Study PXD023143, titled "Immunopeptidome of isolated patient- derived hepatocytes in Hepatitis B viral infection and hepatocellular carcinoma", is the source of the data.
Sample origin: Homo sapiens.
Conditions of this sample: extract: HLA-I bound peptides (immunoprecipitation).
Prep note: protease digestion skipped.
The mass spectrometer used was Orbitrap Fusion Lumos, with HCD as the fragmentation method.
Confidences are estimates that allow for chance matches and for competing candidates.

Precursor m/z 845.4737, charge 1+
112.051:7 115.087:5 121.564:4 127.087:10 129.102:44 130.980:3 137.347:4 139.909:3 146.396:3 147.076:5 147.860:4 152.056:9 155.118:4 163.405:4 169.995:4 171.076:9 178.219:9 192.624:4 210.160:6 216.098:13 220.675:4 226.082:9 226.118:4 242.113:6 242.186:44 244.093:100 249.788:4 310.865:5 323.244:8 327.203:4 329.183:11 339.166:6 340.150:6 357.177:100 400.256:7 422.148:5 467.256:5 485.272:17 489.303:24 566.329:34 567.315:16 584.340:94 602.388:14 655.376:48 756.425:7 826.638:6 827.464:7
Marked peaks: y5 489.30 | y6 602.39 | b2 244.09 | b3 357.18 | b4 485.27 | b5 584.34 | b6 655.38 | b7 756.43 | b4-H2O 467.26 | b5-H2O 566.33 | b5-NH3 567.32 | a2 216.10 | a3 329.18 | parent-H2O 827.46 | int LK 242.19 | int KVAT 400.26
Rank 1: NELKVATA (confidence 0.99)
Modifications: none | Molecular formula: C36H64N10O13 | Calculated mass: 844.4654 Da | Precursor mass error: +1.2 ppm | Explained intensity: 72% | Bond coverage: 6 of 7 | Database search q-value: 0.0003 | Source protein: Cytochrome P450 4A11 (CYP4A11, Q02928) | Protein positions: 465-472 | Organism: Homo sapiens | Observed mass: 844.466 Da | Order taken from the database: N1-E2